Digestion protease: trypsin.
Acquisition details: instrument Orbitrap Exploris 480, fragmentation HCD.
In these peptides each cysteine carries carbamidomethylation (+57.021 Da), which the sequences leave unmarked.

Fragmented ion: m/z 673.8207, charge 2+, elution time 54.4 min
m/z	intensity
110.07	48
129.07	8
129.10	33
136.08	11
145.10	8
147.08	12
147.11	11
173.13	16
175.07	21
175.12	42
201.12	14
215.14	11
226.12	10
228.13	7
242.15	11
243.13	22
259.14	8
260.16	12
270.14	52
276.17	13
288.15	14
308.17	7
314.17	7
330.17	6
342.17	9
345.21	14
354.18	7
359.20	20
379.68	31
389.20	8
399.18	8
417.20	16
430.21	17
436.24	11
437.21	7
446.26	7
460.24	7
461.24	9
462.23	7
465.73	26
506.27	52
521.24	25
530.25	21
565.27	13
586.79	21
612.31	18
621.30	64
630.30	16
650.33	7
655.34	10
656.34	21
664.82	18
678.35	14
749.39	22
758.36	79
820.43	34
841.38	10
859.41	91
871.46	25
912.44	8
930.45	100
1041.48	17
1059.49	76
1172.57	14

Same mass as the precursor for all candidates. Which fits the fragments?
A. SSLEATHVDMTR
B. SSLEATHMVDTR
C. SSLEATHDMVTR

Option C, SSLEATHDMVTR. How many b and y ions match? 17 for A, 17 for B and 19 for C.

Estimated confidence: confident
Fragment annotation: 175.12 [y1+], 276.17 [y2+], 506.27 [y4+], 621.30 [y5+], 758.36 [y6+], 379.68 [y6++], 859.41 [y7+], 430.21 [y7++], 930.45 [y8+], 465.73 [y8++], 1059.49 [y9+], 530.25 [y9++], 1172.57 [y10+], 586.79 [y10++], 630.30 [y11++], 175.07 [b2+], 288.15 [b3+], 417.20 [b4+], 841.38 [b8+], 259.14 [y2-NH3+], 912.44 [y8-H2O+], 1041.48 [y9-H2O+], 521.24 [y9-H2O++], 270.14 [b3-H2O+], 399.18 [b4-H2O+], 147.08 [a2+], 260.16 [a3+], 389.20 [a4+], 664.82 [parent-H2O++], 173.13 [internal SL-CO], 201.12 [internal SL], 215.14 [internal LE-CO], 243.13 [internal LE], 314.17 [internal LEA], 330.17 [internal SLE], 110.07 [imm. H]